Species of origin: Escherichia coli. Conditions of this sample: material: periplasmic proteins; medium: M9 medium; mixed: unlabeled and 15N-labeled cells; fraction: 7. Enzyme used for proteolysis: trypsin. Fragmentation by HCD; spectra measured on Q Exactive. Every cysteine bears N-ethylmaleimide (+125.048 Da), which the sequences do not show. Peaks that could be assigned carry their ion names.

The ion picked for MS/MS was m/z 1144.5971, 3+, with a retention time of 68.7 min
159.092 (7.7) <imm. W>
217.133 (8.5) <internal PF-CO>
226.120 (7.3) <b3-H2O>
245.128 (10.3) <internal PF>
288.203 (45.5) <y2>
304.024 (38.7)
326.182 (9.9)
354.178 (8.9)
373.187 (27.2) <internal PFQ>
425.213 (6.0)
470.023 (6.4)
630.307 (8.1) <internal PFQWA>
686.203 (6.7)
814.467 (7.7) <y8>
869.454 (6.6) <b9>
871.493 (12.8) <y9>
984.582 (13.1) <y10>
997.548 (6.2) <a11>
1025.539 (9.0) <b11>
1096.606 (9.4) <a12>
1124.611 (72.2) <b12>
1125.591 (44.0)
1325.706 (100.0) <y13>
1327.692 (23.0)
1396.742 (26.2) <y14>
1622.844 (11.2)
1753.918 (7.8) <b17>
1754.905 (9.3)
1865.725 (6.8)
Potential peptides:
* SGVDSGRPIGVVPFQWAGPGAAPEDIGGIVAADLR: 0.90
Formula: C153H239N43O47 | Calculated mass: 3430.7634 Da | Matched intensity: 69% | Cleavages seen: 10 of 34 | Organism: Escherichia coli | Observed mass: 3430.769 Da | Cleavage: one end was not made by the enzyme | Residues the ladder does not order: S1-I9, G10-V11, P13-A17, G18-A21, P23-D25, G28-D33, L34-R35